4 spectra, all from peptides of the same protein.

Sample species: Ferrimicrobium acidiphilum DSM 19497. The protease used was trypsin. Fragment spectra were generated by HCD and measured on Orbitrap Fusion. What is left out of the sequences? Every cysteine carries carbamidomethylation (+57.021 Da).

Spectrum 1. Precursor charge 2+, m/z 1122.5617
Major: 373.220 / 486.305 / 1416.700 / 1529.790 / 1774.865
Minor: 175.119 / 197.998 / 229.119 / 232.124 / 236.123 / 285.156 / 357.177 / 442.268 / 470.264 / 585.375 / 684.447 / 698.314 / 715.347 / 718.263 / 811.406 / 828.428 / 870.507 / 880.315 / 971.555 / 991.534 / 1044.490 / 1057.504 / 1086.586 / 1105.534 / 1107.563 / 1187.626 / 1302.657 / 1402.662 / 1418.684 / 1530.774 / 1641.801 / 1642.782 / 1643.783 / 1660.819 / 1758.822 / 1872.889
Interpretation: DIAGINMLNDTDTGEVVIPTR
Estimated confidence: confident, 99%
Fragment annotation: 175.12 y1, 229.12 b2, 285.16 int(GIN), 357.18 b4, 373.22 y3, 442.27 a5, 470.26 b5, 486.31 y4, 585.38 y5, 684.45 y6, 698.31 b7-NH3, 715.35 b7, 811.41 b8-NH3, 828.43 b8, 870.51 y8, 971.56 y9, 1057.50 b10, 1086.59 y10, 1187.63 y11, 1302.66 y12, 1416.70 y13, 1529.79 y14, 1643.78 y15-NH3, 1660.82 y15, 1758.82 b17, 1774.87 y16

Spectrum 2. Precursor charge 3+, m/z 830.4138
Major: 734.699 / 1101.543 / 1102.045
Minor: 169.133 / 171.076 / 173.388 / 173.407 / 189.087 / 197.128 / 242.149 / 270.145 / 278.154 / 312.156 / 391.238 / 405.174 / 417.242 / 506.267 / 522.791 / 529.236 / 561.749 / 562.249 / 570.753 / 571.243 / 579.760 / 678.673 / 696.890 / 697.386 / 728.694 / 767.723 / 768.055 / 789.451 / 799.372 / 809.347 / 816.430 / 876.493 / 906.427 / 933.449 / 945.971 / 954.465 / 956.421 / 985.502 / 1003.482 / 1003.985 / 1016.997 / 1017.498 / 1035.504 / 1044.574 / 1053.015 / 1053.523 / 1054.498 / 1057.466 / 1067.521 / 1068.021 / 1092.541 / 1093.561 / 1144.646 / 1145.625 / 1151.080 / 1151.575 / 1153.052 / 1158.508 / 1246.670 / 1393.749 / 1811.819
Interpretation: STVPVDGSDTHFTTPASLAVDLMK
Estimated confidence: confident, 99%
Fragment annotation: 171.08 b2-H2O, 189.09 b2, 270.15 b3-H2O, 278.15 y2, 312.16 int(PVD), 391.24 y3, 506.27 y4, 522.79 y10++, 734.70 y21+++, 767.72 y22+++, 768.06 y22+++ isotope, 789.45 y7, 816.43 y15++, 876.49 y8, 945.97 y18++, 1003.48 y19++, 1003.99 y19++ isotope, 1044.57 y10, 1053.02 y20++, 1053.52 y20++ isotope, 1092.54 y21-H2O++, 1101.54 y21++, 1102.05 y21++ isotope, 1145.63 y11, 1151.08 y22++, 1151.58 y22++ isotope, 1246.67 y12, 1393.75 y13

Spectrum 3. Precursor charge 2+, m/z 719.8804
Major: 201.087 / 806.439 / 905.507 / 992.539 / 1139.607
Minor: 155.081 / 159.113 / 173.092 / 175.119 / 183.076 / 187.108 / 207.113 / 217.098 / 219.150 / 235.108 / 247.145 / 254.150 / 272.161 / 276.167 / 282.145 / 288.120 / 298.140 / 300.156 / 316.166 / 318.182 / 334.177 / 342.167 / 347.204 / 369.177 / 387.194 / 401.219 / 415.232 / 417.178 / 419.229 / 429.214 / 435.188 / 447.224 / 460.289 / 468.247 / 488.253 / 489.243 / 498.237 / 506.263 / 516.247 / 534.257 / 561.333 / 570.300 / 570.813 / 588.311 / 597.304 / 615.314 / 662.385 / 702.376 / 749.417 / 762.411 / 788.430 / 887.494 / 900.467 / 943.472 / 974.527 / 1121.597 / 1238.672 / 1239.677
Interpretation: EAVFSVGSTTLATR
Estimated confidence: confident, 99%
Fragment annotation: 159.11 int(SV-CO), 173.09 a2, 175.12 y1, 183.08 b2-H2O, 187.11 int(SV), 201.09 b2, 207.11 int(FS-CO), 217.10 int(FS-H2O), 219.15 int(VF-CO), 235.11 int(FS), 247.15 int(VF), 272.16 a3, 276.17 y2, 282.15 b3-H2O, 300.16 b3, 316.17 int(VFS-H2O), 318.18 int(AVF), 334.18 int(VFS), 347.20 y3, 419.23 a4, 429.21 b4-H2O, 447.22 b4, 460.29 y4, 506.26 a5, 516.25 b5-H2O, 534.26 b5, 561.33 y5, 615.31 b6-H2O, 662.39 y6, 749.42 y7, 788.43 y8-H2O, 806.44 y8, 887.49 y9-H2O, 905.51 y9, 974.53 y10-H2O, 992.54 y10, 1121.60 y11-H2O, 1139.61 y11, 1238.67 y12, 1239.68 y12 isotope

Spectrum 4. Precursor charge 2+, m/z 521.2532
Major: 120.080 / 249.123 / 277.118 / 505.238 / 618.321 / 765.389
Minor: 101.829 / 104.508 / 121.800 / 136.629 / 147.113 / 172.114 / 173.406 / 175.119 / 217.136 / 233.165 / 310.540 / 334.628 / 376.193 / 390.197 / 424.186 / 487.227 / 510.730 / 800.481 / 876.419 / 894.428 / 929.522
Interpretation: FEFLESNR
Estimated confidence: confident, 99%
Fragment annotation: 120.08 imm(F), 175.12 y1, 249.12 a2, 277.12 b2, 376.19 y3, 424.19 b3, 487.23 y4-H2O, 505.24 y4, 618.32 y5, 765.39 y6, 876.42 y7-H2O, 894.43 y7

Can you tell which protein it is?
DNA polymerase III subunit beta (dnaN, A0A0D8FT37).

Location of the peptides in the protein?
STVPVDGSDTHFTTPASLAVDLMK (52-75), DIAGINMLNDTDTGEVVIPTR (175-195), EAVFSVGSTTLATR (221-234), FEFLESNR (339-346).

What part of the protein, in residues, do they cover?
67 out of 368 residues (18%).